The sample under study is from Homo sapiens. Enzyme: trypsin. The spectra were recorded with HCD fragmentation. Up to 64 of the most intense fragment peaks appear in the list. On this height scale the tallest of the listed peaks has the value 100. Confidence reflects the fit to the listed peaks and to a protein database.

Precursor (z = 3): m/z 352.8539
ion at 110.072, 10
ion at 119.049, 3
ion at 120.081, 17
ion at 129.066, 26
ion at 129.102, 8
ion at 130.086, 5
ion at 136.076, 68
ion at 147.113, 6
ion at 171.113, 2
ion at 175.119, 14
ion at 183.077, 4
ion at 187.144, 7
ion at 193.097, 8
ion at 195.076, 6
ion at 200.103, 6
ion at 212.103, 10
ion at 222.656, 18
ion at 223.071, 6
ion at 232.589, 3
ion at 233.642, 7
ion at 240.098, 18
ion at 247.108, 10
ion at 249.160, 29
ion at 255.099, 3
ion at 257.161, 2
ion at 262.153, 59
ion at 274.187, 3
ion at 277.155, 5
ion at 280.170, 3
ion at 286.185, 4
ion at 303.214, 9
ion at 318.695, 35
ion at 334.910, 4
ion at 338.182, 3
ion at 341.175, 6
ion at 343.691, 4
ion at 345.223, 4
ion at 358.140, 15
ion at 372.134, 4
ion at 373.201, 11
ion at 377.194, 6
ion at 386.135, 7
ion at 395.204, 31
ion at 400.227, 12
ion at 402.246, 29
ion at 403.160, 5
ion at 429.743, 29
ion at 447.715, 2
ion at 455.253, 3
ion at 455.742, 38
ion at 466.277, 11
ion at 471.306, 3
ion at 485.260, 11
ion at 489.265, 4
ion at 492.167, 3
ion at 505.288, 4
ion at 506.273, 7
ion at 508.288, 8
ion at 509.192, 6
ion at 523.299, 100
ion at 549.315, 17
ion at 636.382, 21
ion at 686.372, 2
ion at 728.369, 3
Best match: EQYLGYRK (confident, 99%)
PTMs: none | Share of listed intensity explained: 55% | Precursor neutral mass: 1055.540 Da | Stretches of unproven order: E1-Q2
Marked peaks: y1-H2O at 129.10, y1-NH3 at 130.09, imm(Y) at 136.08, y1 at 147.11, internal LG at 171.11, y3 2+ at 233.64, b2-H2O at 240.10, internal YL-CO at 249.16, y4 2+ at 262.15, internal YL at 277.16, y2-NH3 at 286.19, y2 at 303.21, y5 2+ at 318.70, internal GYR at 377.19, y6 2+ at 400.23, b3-H2O at 403.16, y7-NH3 2+ at 455.74, y3 at 466.28, y4-H2O at 505.29, y4-NH3 at 506.27, y4 at 523.30, y5 at 636.38
Another precursor seems to contribute: MQNHFGAVR, 3+, precursor 353.84. Ions: y1 at 175.12, y2 at 274.19, y3 at 345.22, y4 at 402.25, y5 at 549.32, y6 at 686.37